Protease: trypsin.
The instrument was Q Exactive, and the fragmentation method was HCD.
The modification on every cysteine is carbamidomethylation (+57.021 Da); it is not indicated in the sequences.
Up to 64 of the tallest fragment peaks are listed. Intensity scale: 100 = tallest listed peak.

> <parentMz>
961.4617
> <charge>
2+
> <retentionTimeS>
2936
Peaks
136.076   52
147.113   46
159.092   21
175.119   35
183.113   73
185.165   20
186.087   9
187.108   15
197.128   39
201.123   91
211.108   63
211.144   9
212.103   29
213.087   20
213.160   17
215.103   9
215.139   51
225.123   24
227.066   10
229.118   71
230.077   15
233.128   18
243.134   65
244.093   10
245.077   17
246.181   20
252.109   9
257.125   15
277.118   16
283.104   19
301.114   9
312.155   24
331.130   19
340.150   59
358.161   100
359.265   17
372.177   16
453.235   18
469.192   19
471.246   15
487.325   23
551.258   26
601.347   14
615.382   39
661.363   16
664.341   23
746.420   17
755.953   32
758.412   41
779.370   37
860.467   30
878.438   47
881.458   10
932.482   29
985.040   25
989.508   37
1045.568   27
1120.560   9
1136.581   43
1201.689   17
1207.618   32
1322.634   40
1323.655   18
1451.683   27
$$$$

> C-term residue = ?
Residue: lysine (K).

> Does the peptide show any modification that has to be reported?
Negative.

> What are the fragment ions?
y1: 147.11
IV-CO internal: 185.17
a2: 201.12
b2-H2O: 211.11
IV internal: 213.16
IE-CO internal: 215.14
IE-H2O internal: 225.12
ED-H2O internal: 227.07
b2: 229.12
IE internal: 243.13
EN internal: 244.09
ED internal: 245.08
y2: 246.18
GAQ internal: 257.13
FE internal: 277.12
b3-H2O: 340.15
b3: 358.16
y3: 359.27
ELE internal: 372.18
b4-H2O: 453.24
b4: 471.25
y4: 487.33
y6: 615.38
y7: 746.42
y8: 860.47
y9: 989.51
y10: 1136.58
y11: 1207.62
y12: 1322.63
y13: 1451.68

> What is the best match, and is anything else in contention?
  DIELEDAFENMGAQIVK (confidence 0.90)